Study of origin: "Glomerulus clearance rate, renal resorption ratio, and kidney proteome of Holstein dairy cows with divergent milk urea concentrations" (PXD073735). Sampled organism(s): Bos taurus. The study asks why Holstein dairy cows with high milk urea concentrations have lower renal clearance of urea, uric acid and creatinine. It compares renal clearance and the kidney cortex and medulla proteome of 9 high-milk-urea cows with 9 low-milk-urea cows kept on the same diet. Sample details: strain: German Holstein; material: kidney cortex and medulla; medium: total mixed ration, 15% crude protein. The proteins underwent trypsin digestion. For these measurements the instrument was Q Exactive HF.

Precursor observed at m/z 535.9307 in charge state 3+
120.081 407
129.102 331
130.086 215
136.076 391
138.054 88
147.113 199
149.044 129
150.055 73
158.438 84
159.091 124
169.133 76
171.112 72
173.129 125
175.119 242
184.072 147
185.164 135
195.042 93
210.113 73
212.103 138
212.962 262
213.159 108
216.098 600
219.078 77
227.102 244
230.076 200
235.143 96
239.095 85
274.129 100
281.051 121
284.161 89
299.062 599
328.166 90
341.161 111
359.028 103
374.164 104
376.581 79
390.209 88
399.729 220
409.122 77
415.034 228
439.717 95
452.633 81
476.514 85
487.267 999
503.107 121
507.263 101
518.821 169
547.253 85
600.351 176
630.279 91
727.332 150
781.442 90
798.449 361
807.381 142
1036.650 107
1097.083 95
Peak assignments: 147.113 [y1 +K] | 390.209 [y3 +GW] | 487.267 [y4 +P] | 600.351 [y5 +L] | 798.449 [y7 +PT] | 399.729 [y7^2+] | 216.098 [b2 +TN] | 547.253 [b5 +LAM(+15.99)] | 129.102 [y1-H2O] | 130.086 [y1-NH3] | 341.161 [int. PGW] | 409.122 [int. M(+15.99)M(+15.99)N] | 159.091 [imm. W]
Peptide call: TNLAM(+15.99)M(+15.99)NPTLPGWK 0.99
Modifications: oxidation on M5 and oxidation on M6; Molecular formula: C70H112N18O21S2; Calculated monoisotopic mass: 1604.7691 Da; Precursor mass error: +0.7 ppm; Bonds covered: 7 of 13; Protein: Phosphoenolpyruvate carboxykinase, cytosolic [GTP] (PCK1, Q8HYZ4); Species: Bos taurus